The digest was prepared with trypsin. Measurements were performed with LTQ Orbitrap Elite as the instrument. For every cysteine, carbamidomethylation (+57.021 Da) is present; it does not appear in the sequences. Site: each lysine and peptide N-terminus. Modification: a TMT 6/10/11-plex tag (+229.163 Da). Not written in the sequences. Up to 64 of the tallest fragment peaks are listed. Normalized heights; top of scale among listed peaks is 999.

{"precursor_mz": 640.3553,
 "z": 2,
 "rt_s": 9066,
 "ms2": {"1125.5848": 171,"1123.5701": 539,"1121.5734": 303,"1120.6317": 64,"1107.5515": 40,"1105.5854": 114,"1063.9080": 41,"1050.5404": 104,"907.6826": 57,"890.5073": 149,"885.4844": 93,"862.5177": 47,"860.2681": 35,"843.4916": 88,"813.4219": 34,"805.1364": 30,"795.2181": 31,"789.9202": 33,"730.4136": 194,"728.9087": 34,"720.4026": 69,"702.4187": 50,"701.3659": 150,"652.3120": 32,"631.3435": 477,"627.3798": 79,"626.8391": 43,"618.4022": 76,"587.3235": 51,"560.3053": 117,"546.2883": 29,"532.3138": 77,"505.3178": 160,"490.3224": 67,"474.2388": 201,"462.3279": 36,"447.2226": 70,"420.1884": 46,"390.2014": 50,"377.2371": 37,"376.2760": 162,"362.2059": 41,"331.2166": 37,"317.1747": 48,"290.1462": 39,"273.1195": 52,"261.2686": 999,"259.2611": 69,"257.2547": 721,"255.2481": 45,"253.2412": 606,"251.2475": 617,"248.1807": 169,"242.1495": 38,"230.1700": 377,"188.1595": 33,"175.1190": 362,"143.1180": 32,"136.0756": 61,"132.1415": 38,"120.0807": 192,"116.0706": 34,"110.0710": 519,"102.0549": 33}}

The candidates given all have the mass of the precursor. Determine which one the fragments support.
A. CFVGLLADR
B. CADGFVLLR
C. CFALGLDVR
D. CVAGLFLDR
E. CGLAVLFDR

E. b and y ions matched: 5 for A, 4 for B, 4 for C, 8 for D and 11 for E.

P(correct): 99%
Fragment assignments: {"Imm-F": 120.0807, "y1+": 175.1190, "intact tag": 230.1700, "internal GLA": 242.1495, "y2-NH3+": 273.1195, "y2+": 290.1462, "a1+": 362.2059, "b1+": 390.2014, "y3-NH3+": 420.1884, "b2+": 447.2226, "a3+": 532.3138, "b3+": 560.3053, "b4+": 631.3435, "a5+": 702.4187, "y6+": 720.4026, "b5+": 730.4136, "b6+": 843.4916, "y8+": 890.5073, "b8+": 1105.5854}